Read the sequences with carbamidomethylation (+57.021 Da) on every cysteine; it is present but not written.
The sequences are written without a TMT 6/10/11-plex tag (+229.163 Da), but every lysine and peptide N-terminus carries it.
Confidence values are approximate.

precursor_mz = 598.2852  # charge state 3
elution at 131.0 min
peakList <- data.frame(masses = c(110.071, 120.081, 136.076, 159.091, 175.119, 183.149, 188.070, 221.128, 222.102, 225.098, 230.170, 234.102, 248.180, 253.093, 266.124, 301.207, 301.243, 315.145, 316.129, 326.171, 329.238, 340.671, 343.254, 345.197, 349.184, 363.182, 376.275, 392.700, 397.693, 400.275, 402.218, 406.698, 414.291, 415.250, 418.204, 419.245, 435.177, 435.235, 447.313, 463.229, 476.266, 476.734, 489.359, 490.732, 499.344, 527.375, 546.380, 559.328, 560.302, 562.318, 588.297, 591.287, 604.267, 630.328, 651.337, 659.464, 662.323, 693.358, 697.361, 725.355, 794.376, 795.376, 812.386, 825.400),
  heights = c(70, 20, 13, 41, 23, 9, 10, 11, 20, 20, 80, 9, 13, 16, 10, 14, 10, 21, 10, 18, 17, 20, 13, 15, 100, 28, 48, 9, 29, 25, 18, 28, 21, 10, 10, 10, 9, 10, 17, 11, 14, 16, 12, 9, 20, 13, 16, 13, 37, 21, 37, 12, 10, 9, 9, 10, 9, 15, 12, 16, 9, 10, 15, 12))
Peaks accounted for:
  110.071 Imm-H
  159.091 Imm-W
  230.170 intact tag
  315.145 y2-H2O
  316.129 y2-NH3
  326.171 PID internal
  345.197 b1
  363.182 b4++
  397.693 b5-H2O++
  402.218 b2
  406.698 b5++
  463.229 PIDH internal
  490.732 b6-H2O++
  560.302 a3
  588.297 b3
  591.287 PIDHQ internal
  662.323 b9++
  697.361 a4
  725.355 b4
  794.376 b5-H2O
  795.376 y6
  812.386 b5
Assignment: DGWHSWPIDHQW (secure, 99%)
PTMs: only the fixed ones; Calculated mass: 1791.8320 Da; Mass error: +1.0 ppm; Matched intensity: 43%; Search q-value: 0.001; Measured neutral mass: 1791.834 Da; Peptide ends: one end was not made by the enzyme

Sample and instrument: The material is from Sus scrofa domesticus. The study compares lung proteomes of control pigs and pigs that breathed hydrogen sulfide, using this as a test case for MS2, SPS-MS3 and real-time-search MS3 acquisition of TMT-labelled peptides. All conditions are pooled in one TMT 11-plex, so each run holds a mix of control and H2S samples and differs only in acquisition method. Lung proteins extracted by boiling in SDS/NP-40 lysis buffer, BCA and in-gel quantitation, TMT 11-plex labelling, peptide fractionation, Orbitrap LC-MS with MS2, SPS-MS3 or RTS-MS3 acquisition. The sample: material: lung tissue; tmt mix: control and hydrogen sulfide inhalation lung samples; fraction: fraction 4. Proteins were cut into peptides with trypsin. Instrument: Orbitrap Fusion Lumos (fragmentation by HCD).